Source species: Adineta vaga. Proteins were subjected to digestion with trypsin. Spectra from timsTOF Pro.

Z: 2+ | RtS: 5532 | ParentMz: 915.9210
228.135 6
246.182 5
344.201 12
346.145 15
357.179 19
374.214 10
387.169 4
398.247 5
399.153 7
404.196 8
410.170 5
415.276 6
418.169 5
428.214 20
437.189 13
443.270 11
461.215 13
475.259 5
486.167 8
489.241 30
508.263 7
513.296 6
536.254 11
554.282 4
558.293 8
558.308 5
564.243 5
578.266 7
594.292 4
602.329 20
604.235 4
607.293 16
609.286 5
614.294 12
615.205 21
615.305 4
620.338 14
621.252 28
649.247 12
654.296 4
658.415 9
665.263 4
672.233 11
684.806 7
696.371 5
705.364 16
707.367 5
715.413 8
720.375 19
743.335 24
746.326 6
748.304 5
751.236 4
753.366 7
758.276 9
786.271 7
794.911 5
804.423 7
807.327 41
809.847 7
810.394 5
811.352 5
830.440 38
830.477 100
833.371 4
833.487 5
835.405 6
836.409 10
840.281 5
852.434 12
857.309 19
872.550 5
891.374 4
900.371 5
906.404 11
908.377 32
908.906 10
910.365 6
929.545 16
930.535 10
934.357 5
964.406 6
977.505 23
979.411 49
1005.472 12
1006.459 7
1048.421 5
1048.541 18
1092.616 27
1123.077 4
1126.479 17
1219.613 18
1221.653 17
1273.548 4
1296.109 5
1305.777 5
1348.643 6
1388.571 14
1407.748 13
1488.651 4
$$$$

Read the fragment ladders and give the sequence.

A neutral mass of 1829.827 Da follows from the precursor at m/z 915.9210 with charge 2+.

y ladder (C-terminus first), start = water + proton (19.018):
y? 404.196: +385.178 = residues left unassigned
y? 461.215: +57.019 = G
y? 621.252: +160.037 = C(+57.02)
y? 807.327: +186.075 = W
y? 908.377: +101.050 = T
y? 979.411: +71.034 = A
y? 1126.479: +147.068 = F
y? 1273.548: +147.069 = F
y? 1388.571: +115.023 = D
Last y ion to MH+: 442.26 = residues left unassigned

The b series is read from the N-terminus and starts from a proton (1.007):
b? 344.201: +343.194 = residues left unassigned
b? 443.270: +99.069 = V
b? 558.293: +115.023 = D
b? 705.364: +147.071 = F
b? 852.434: +147.070 = F

Together the steps give <343.194>VDFFATWC[Carbamidomethyl]G<385.178>, with each open stretch written as its mass.

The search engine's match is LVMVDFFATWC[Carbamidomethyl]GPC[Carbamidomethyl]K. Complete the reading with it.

343.194: LVM, 343.193 by calculation
385.178: PC[Carbamidomethyl]K, 385.178 by calculation
Whole peptide: calculated 1829.830 Da, measured 1829.827.

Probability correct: 99%
Marked peaks: [(344.201, "b3"), (346.145, "int MVD"), (387.169, "y3-NH3"), (404.196, "y3"), (410.170, "int DFF"), (415.276, "a4"), (443.270, "b4"), (461.215, "y4"), (558.293, "b5"), (621.252, "y5"), (705.364, "b6"), (807.327, "y6"), (809.847, "y13^2"), (852.434, "b7"), (908.377, "y7"), (979.411, "y8"), (1126.479, "y9"), (1273.548, "y10"), (1388.571, "y11")]